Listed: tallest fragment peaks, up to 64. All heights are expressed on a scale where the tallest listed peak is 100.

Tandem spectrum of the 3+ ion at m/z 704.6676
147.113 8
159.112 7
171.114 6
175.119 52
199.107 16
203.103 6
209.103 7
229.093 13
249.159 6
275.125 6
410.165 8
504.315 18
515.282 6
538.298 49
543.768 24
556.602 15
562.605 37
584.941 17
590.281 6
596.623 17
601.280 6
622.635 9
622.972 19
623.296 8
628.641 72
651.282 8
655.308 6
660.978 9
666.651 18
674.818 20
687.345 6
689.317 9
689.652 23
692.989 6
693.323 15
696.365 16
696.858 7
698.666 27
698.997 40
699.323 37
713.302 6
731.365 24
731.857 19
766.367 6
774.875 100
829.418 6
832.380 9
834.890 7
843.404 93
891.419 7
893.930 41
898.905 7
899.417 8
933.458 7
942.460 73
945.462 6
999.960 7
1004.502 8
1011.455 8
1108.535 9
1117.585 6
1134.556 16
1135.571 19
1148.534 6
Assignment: GGNPTHSIFDRYNDSYLR
Est. probability: 70%
Could also be: GGNPTHSLFDRYNDSYLR 25%
I/L variants: identical fragment masses.
Identified fragments, assuming the first:
  175.119 y1
  538.298 y4
  543.768 y8++
  601.280 y9++
  674.818 y10++
  731.365 y11++
  774.875 y12++
  843.404 y13++
  893.930 y14++
  942.460 y15++
  628.641 y15+++
  666.651 y16+++
  229.093 b3
  651.282 b7
  766.367 y12-NH3++
  834.890 y13-NH3++
  933.458 y15-H2O++
  410.165 b5-NH3
  698.666 prec-H2O+++
  698.997 prec-NH3+++
  171.114 internal PT-CO
  199.107 internal PT

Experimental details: Sample conditions: organism: Frankia alni; strain: ACN14a. Proteins were digested with trypsin. Which instrument? Q Exactive HF.